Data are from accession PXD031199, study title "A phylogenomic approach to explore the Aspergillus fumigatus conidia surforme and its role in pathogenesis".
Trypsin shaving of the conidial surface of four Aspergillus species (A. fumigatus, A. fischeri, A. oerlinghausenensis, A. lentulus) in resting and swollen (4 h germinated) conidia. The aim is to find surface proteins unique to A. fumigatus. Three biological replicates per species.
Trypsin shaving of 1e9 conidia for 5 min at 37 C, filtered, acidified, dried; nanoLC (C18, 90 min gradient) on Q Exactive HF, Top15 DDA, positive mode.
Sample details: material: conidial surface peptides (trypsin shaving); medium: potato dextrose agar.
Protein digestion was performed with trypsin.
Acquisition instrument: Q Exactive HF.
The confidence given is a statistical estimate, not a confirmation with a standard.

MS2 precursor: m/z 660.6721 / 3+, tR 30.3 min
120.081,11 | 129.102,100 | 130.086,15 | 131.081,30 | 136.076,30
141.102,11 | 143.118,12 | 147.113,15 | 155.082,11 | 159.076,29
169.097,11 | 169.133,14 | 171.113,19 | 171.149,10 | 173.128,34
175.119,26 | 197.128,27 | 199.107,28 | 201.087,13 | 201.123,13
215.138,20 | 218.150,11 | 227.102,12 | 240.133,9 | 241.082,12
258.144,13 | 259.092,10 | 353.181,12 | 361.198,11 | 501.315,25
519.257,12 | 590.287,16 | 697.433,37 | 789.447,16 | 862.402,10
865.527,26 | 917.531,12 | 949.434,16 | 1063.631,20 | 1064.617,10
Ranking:
* SAEPSASESAPTPAPVPTKR (0.90)
Elemental formula: C84H138N24O31
Monoisotopic mass: 1978.9960 Da
Bonds covered: 6 of 19
Precursor neutral mass: 1978.994 Da
Ions assigned:
120.081,11 none | 129.102,100 none | 130.086,15 none | 131.081,30 a2 | 136.076,30 none
141.102,11 none | 143.118,12 none | 147.113,15 none | 155.082,11 none | 159.076,29 b2
169.097,11 none | 169.133,14 none | 171.113,19 none | 171.149,10 none | 173.128,34 none
175.119,26 y1 | 197.128,27 none | 199.107,28 none | 201.087,13 none | 201.123,13 none
215.138,20 none | 218.150,11 none | 227.102,12 none | 240.133,9 none | 241.082,12 none
258.144,13 none | 259.092,10 none | 353.181,12 none | 361.198,11 none | 501.315,25 y4
519.257,12 none | 590.287,16 none | 697.433,37 y6 | 789.447,16 none | 862.402,10 none
865.527,26 y8 | 917.531,12 none | 949.434,16 none | 1063.631,20 y10 | 1064.617,10 none